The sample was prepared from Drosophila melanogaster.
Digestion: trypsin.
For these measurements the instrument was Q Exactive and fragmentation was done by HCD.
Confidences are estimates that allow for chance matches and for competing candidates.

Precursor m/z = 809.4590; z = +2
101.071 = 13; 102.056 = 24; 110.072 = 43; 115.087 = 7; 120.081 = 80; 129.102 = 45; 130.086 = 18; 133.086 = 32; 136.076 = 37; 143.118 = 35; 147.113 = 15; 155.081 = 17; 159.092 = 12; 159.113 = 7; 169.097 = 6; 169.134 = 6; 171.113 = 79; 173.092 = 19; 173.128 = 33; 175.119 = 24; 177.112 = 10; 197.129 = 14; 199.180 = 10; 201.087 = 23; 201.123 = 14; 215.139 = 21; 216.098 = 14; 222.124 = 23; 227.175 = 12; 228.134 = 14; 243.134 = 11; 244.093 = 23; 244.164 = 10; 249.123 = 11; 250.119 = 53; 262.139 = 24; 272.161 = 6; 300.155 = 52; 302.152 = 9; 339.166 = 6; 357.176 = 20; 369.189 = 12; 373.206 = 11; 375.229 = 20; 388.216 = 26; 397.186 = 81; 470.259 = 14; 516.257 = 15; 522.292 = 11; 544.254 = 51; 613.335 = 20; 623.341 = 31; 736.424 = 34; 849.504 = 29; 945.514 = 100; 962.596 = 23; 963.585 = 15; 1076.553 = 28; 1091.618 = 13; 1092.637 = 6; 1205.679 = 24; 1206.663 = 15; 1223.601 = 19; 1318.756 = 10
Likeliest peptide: VAELNELIITFLDK
How sure: 99%
Modified residues: none
Calculated monoisotopic mass: 1616.9025 Da
Error: +0.6 ppm
Matched intensity: 40%
Bonds covered: 12 of 13
Protein match: Tubulin-specific chaperone D (Tbcd, Q9VQ78)
Position in protein: 645-658
Taxon: Drosophila melanogaster
Neutral mass: 1616.903 Da
Peak assignments: 120.081 (imm(F)), 171.113 (b2), 300.155 (b3), 129.102 (y1-H2O), 143.118 (a2), 736.424 (y6), 623.341 (y5), 849.504 (y7), 1205.679 (y10), 262.139 (y2), 102.056 (imm(E)), 962.596 (y8), 357.176 (ELN internal), 375.229 (y3), 130.086 (y1-NH3), 147.113 (y1), 470.259 (LNEL internal), 1091.618 (y9), 522.292 (y4), 1318.756 (y11), 272.161 (a3), 339.166 (ELN-H2O internal)